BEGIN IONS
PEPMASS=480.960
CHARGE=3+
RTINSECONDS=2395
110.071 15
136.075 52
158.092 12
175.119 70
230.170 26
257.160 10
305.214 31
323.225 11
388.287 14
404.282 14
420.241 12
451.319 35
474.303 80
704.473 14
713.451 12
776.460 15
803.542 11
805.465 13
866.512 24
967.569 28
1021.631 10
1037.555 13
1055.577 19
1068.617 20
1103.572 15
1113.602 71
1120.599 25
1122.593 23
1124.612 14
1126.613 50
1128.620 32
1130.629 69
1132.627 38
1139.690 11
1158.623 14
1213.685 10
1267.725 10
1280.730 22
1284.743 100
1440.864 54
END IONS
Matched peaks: 175.119 -> y1; 474.303 -> y4; 1021.631 -> y6; 420.241 -> b1; 967.569 -> b3; 1068.617 -> b4; 158.092 -> y1-NH3; 257.160 -> y2-NH3; 1440.864 -> precursor; 305.214 -> intact tag
Putative IDs:
- (+304.21)-DK(+304.21)DTVVR, probability 90%
Chemical formula: C50[13C]14H111N13[15N]4O19
Monoisotopic mass: 1439.8593 Da
Intensity explained: 29%
Organism: Mus musculus
Measured neutral mass: 1439.858 Da

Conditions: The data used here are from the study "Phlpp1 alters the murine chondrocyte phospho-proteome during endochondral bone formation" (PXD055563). Taxon: Mus musculus. The sample: material: chondrocytes; extract: total protein (unenriched); fraction: 02. Cleaved with trypsin. Which instrument? Orbitrap Fusion Lumos.